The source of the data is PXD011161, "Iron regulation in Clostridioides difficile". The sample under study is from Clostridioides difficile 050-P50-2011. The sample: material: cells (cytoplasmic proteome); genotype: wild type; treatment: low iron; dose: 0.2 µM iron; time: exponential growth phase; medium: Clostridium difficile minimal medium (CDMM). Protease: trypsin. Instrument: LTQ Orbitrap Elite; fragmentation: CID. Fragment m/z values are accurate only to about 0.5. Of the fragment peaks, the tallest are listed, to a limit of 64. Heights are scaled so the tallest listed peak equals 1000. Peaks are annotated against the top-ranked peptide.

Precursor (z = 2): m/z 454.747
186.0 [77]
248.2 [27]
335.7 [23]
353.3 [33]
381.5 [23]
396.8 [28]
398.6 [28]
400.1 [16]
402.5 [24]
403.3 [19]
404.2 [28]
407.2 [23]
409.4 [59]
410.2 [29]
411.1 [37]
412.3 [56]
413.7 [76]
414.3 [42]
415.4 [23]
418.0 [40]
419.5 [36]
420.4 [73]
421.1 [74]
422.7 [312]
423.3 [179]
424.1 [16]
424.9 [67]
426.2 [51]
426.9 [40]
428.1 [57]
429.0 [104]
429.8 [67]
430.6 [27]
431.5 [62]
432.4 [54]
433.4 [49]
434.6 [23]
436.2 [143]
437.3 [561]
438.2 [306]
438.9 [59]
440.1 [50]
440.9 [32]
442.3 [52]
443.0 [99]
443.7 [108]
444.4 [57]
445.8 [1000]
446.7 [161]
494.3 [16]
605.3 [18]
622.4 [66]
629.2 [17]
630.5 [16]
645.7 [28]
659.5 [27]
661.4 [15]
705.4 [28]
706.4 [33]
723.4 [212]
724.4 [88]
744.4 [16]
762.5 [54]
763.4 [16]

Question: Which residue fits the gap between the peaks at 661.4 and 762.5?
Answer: Taking the difference yields 101.1, in agreement with threonine (T), residue mass 101.0.

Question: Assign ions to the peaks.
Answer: 248.2 y(2) +TK, 622.4 y(5) +QM(+15.99)V, 723.4 y(6) +T, 186.0 b(2) +GK, 661.4 b(6), 762.5 b(7) +T, 705.4 y(6)-H2O, 706.4 y(6)-NH3, 445.8 precursor-H2O 2+, 724.4 y(6) isotope, 763.4 b(7) isotope

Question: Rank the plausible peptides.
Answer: GKTQM(+15.99)VTK [0.99]

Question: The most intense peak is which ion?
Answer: The annotation at m/z 445.8 is precursor-H2O 2+, which stands for the whole peptide after loss of water.

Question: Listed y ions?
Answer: y2, y5 and y6.